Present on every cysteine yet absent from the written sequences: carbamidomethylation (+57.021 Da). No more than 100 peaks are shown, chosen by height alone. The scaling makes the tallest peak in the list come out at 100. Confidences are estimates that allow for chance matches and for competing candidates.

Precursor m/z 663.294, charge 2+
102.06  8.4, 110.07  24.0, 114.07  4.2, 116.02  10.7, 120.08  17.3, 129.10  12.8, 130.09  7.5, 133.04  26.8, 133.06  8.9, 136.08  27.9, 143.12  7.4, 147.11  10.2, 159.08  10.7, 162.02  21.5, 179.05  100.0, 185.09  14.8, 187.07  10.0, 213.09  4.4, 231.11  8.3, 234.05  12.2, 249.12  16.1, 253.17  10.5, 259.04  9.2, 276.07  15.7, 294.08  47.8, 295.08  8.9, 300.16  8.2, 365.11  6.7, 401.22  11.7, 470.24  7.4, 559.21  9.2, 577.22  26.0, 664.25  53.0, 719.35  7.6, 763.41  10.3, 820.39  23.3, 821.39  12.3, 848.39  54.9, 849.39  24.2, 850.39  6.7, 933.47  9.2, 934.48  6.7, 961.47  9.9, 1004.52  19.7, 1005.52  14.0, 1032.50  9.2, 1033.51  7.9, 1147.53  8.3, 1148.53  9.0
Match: LRDNYGELADC
Posterior probability: 0.99
Theoretical neutral mass: 1324.5718 Da; Backbone bonds with an ion: 5 of 10; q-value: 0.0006; From protein: Albumin (Alb, P02770); Residues: 104-114; Cleavage: one end was not made by the enzyme; Residues whose order the peaks leave open: L1-G6
What each peak is:
179.05	y1
848.39	b7
294.08	y2
136.08	Y immonium
133.04	C(cam) immonium
849.39	b7 isotope
820.39	a7
1004.52	a9
276.07	y2-H2O
1005.52	a9 isotope
821.39	a7 isotope
159.08	int. GE-CO
253.17	b2-NH3
187.07	int. GE
961.47	b8
1032.50	b9
933.47	a8
1148.53	b10 isotope
295.08	y2 isotope
102.06	E immonium
1147.53	b10
300.16	int. GEL
1033.51	b9 isotope
719.35	b6
365.11	y3
934.48	a8 isotope
850.39	b7 2nd isotope

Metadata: The sample derives from Rattus norvegicus. Sample conditions: method: nanoLC-MS/MS, data-dependent acquisition, label-free. The enzyme used for digestion was trypsin.